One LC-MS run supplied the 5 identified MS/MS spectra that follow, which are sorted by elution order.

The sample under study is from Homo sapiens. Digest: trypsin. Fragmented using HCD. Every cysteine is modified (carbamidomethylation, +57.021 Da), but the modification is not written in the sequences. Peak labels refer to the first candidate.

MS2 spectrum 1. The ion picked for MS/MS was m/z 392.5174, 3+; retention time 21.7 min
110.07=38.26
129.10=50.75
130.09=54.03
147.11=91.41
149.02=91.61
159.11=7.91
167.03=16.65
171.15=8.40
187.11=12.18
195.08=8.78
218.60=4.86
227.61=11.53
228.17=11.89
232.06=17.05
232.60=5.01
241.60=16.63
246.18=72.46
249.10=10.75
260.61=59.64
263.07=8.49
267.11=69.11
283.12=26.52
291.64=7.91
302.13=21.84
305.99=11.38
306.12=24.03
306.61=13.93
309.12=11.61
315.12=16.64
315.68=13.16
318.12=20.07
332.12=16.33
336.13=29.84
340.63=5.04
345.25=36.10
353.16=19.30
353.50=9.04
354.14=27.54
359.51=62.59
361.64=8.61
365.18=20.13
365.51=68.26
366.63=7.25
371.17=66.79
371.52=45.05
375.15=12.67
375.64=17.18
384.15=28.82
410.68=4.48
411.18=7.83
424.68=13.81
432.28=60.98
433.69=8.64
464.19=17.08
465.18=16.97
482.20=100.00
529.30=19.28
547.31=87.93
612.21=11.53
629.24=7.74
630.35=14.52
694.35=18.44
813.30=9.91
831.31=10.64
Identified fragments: 147.11 [y(1) +K]; 246.18 [y(2) +V]; 345.25 [y(3) +V]; 432.28 [y(4) +S]; 547.31 [y(5) +D]; 694.35 [y(6) +M[Oxidation]]; 267.11 [b(2) +HE]; 354.14 [b(3) +S]; 482.20 [b(4) +Q]; 241.60 [b(4)^2]; 629.24 [b(5) +M[Oxidation]]; 315.12 [b(5)^2]; 129.10 [y(1)-H2O]; 130.09 [y(1)-NH3]; 228.17 [y(2)-H2O]; 529.30 [y(5)-H2O]; 630.35 [y(6)-CH4SO]; 249.10 [b(2)-H2O]; 336.13 [b(3)-H2O]; 464.19 [b(4)-H2O]; 465.18 [b(4)-NH3]; 232.60 [b(4)-H2O^2]; 612.21 [b(5)-NH3]; 306.12 [b(5)-H2O^2]; 306.61 [b(5)-NH3^2]; 159.11 [int SV-CO]; 187.11 [int SV]; 263.07 [int M[Oxidation]D]; 302.13 [int DSV]; 110.07 [H immonium]
Top candidate: HESQM[Oxidation]DSVVK - high, 99%
Modifications: oxidation on M5
Bonds covered: 8 of 9
Species: Homo sapiens

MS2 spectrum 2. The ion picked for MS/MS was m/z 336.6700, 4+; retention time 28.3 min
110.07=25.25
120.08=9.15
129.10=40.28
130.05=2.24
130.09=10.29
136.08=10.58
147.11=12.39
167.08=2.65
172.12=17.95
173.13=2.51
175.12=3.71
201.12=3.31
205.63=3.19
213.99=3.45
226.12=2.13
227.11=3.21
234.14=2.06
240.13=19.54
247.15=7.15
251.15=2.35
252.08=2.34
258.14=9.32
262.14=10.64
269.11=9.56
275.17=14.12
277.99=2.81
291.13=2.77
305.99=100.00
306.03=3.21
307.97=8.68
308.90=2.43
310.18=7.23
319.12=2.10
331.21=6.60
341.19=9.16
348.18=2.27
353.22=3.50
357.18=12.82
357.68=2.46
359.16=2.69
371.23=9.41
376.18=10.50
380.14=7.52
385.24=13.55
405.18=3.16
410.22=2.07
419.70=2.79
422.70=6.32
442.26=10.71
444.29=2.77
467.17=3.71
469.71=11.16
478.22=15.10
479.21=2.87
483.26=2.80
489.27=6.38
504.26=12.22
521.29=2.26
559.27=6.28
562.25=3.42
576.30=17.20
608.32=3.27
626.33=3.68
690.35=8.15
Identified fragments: 147.11 [y(1) +K]; 262.14 [y(2) +D]; 376.18 [y(3) +N]; 489.27 [y(4) +I]; 576.30 [y(5) +S]; 357.18 [y(6)^2 +H]; 422.70 [y(7)^2 +M]; 258.14 [b(2) +KE]; 371.23 [b(3) +I]; 129.10 [y(1)-H2O]; 130.09 [y(1)-NH3]; 359.16 [y(3)-NH3]; 559.27 [y(5)-NH3]; 348.18 [y(6)-H2O^2]; 478.22 [y(8)-H2O^2]; 240.13 [b(2)-H2O]; 353.22 [b(3)-H2O]; 419.70 [b(7)-NH3^2]; 110.07 [H immonium]
Top candidate: KEIEMHSINDK - fairly high, 90%
Modifications: none
Bonds covered: 9 of 10
Species: Homo sapiens

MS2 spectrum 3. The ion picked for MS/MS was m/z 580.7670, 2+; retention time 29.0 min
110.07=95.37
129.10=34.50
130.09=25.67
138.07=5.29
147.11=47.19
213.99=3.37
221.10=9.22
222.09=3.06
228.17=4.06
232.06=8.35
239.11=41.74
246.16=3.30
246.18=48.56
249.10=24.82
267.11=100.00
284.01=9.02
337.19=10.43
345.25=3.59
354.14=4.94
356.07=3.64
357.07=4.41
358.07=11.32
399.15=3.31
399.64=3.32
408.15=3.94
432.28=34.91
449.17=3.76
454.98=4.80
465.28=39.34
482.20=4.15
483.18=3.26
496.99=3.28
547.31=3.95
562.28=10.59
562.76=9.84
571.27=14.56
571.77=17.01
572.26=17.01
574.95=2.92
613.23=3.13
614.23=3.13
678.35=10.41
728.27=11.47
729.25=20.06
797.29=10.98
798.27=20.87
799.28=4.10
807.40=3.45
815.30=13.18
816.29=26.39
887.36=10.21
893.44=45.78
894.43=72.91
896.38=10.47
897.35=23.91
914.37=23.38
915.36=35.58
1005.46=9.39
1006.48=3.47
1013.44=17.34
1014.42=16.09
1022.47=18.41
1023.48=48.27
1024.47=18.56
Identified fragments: 147.11 [y(1) +K]; 246.18 [y(2) +V]; 345.25 [y(3) +V]; 432.28 [y(4) +S]; 547.31 [y(5) +D]; 678.35 [y(6) +M]; 807.40 [y(7) +Q[Deamidated]]; 894.43 [y(8) +S]; 1023.48 [y(9) +E]; 267.11 [b(2) +HE]; 354.14 [b(3) +S]; 483.18 [b(4) +Q[Deamidated]]; 614.23 [b(5) +M]; 729.25 [b(6) +D]; 816.29 [b(7) +S]; 915.36 [b(8) +V]; 1014.42 [b(9) +V]; 129.10 [y(1)-H2O]; 130.09 [y(1)-NH3]; 228.17 [y(2)-H2O]; 1005.46 [y(9)-H2O]; 249.10 [b(2)-H2O]; 798.27 [b(7)-H2O]; 399.64 [b(7)-H2O^2]; 897.35 [b(8)-H2O]; 449.17 [b(8)-H2O^2]; 239.11 [a(2)]; 887.36 [a(8)]; 571.77 [p-H2O^2]; 572.26 [p-NH3^2]; 110.07 [H immonium]
Top candidate: HESQ[Deamidated]MDSVVK - high, 99%
Modifications: deamidation on Q4
Bonds covered: 9 of 9
Species: Homo sapiens

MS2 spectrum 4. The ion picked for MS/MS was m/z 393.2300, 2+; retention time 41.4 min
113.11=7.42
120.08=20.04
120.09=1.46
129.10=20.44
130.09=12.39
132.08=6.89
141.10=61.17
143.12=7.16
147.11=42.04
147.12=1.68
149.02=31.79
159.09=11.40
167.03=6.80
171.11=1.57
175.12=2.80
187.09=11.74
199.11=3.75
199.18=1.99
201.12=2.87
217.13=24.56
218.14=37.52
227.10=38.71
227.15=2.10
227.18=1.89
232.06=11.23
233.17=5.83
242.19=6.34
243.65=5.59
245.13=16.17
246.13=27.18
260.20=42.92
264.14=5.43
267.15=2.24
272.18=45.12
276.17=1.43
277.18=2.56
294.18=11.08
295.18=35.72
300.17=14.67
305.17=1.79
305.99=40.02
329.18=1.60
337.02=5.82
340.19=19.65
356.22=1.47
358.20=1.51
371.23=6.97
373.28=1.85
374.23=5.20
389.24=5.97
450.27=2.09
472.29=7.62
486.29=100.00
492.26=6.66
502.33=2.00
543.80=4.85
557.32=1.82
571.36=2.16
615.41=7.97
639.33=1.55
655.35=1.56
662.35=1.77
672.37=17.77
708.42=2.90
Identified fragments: 147.11 [y(1) +K]; 260.20 [y(2) +I]; 389.24 [y(3) +E]; 486.29 [y(4) +P]; 243.65 [y(4)^2]; 672.37 [y(5) +W]; 300.17 [b(2) +IW]; 129.10 [y(1)-H2O]; 130.09 [y(1)-NH3]; 242.19 [y(2)-H2O]; 371.23 [y(3)-H2O]; 655.35 [y(5)-NH3]; 272.18 [a(2)]; 340.19 [int PEI]; 159.09 [W immonium]
Top candidate: IWPEIK - fairly high, 85% or IWPELK - very low, 5%
These differ only by I and L, which have the same mass.
Modifications: none
Bonds covered: 5 of 5

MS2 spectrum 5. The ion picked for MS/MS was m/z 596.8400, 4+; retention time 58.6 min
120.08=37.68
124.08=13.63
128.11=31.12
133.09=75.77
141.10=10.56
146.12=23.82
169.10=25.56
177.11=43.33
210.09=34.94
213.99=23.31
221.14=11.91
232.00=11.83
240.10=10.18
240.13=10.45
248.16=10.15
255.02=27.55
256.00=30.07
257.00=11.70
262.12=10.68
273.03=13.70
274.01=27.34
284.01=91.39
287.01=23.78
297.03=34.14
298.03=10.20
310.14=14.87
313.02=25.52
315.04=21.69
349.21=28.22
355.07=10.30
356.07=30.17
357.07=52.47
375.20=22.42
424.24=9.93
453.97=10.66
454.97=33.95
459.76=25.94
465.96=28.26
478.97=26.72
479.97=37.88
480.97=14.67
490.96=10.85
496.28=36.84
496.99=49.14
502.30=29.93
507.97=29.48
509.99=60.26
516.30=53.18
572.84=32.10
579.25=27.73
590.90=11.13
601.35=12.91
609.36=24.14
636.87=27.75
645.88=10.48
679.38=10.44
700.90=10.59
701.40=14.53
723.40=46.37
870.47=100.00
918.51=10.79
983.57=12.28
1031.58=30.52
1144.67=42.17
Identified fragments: 248.16 [y(2) +TK]; 349.21 [y(3) +T]; 496.28 [y(4) +F]; 609.36 [y(5) +L]; 723.40 [y(6) +N]; 870.47 [y(7) +F]; 169.10 [b(2) +AP]; 240.13 [b(3) +A]; 459.76 [b(9)^2]; 1031.58 [b(10) +L]; 516.30 [b(10)^2]; 1144.67 [b(11) +I]; 572.84 [b(11)^2]; 636.87 [b(12)^2 +Q]; 700.90 [b(13)^2 +Q]; 141.10 [a(2)]; 375.20 [int IFN]; 120.08 [F immonium]; 701.40 [b(13)^2+i]
Top candidate: APAISVLHELIQQIFNLFTTK at M+1 - fairly high, 90%
Modifications: none
Bonds covered: 13 of 20
Species: Homo sapiens